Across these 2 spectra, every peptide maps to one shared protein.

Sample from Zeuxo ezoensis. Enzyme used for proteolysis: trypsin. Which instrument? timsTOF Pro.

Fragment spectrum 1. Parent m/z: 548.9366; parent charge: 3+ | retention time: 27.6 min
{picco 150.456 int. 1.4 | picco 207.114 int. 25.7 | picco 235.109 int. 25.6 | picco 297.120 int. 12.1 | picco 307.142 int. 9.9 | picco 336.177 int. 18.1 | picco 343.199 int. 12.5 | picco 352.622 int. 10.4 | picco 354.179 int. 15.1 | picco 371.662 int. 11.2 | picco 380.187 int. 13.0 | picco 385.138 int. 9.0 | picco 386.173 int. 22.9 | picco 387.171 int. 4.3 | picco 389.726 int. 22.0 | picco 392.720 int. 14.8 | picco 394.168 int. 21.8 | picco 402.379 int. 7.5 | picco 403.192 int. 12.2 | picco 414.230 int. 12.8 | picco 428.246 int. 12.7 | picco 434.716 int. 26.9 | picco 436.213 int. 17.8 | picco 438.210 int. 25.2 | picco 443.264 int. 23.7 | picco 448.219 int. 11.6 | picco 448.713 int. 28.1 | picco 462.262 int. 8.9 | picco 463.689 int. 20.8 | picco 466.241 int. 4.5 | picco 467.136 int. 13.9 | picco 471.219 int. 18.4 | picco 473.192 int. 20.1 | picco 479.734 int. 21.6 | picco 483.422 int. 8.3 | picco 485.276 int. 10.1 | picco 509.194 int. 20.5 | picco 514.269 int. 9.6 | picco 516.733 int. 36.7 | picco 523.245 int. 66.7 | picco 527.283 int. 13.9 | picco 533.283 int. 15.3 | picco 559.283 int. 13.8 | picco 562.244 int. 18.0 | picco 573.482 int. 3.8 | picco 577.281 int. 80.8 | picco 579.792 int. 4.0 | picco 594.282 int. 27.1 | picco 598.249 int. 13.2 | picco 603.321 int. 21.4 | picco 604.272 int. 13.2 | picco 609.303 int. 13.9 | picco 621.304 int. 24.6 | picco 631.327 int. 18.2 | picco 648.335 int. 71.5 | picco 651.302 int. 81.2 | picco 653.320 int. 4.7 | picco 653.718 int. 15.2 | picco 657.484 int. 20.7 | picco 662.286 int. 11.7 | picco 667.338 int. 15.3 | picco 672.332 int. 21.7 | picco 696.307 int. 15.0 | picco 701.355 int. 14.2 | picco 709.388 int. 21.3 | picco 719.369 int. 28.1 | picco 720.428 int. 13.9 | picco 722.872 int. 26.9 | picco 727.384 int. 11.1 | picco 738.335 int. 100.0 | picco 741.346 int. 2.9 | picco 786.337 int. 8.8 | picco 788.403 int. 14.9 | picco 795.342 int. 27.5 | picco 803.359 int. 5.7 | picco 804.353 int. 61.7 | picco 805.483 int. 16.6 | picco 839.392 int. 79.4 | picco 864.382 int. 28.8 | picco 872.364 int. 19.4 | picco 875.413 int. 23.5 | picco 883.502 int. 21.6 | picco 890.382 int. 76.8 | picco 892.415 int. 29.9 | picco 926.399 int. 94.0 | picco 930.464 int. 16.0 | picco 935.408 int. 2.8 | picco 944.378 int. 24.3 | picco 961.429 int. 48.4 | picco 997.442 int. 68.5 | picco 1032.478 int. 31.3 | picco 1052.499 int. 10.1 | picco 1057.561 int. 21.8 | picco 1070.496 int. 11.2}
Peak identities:
| m/z | ion |
|---|---|
| 436.213 | y4 |
| 523.245 | y5 |
| 594.282 | y6 |
| 651.302 | y7 |
| 738.335 | y8 |
| 997.442 | y11 |
| 235.109 | b2 |
| 648.335 | b7 |
| 719.369 | b8 |
| 559.283 | b6-H2O |
| 701.355 | b8-H2O |
| 207.114 | a2 |
| 343.199 | int. AASL |
What it could be:
1. AYAASLAASTSGASSSSR | 90%

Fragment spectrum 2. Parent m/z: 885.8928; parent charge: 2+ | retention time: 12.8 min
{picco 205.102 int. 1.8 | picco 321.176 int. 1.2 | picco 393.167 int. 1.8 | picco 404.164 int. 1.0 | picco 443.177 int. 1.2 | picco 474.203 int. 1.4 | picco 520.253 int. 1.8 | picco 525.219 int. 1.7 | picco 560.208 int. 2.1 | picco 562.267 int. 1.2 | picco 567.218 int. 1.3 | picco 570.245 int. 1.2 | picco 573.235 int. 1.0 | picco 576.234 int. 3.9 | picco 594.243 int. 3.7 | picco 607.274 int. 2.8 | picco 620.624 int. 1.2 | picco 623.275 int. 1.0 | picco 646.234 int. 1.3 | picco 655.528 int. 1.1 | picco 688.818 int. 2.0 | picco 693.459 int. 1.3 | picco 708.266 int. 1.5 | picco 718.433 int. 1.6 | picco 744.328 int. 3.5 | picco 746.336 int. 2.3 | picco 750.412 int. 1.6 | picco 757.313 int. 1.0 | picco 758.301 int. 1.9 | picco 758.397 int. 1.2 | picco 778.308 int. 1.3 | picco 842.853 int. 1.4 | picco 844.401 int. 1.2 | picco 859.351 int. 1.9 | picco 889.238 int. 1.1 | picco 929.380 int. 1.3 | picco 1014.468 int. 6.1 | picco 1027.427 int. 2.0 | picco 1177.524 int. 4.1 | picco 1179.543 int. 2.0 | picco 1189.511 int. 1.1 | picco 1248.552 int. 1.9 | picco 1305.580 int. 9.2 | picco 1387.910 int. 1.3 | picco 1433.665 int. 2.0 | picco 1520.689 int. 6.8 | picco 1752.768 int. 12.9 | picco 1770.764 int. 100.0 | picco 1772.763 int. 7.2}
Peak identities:
| m/z | ion |
|---|---|
| 520.253 | y5 |
| 607.274 | y6 |
| 744.328 | y7 |
| 1014.468 | y10 |
| 1177.524 | y11 |
| 1248.552 | y12 |
| 1305.580 | y13 |
| 688.818 | y14++ |
| 1433.665 | y15 |
| 1520.689 | y16 |
| 594.243 | b7 |
| 757.313 | b8 |
| 1027.427 | b11 |
| 576.234 | b7-H2O |
| 1770.764 | precursor |
What it could be:
1. SYSGAGAYGNVHSNSGSR | 99%

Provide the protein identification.
Fibroin 2A (A0A8K1SRZ6).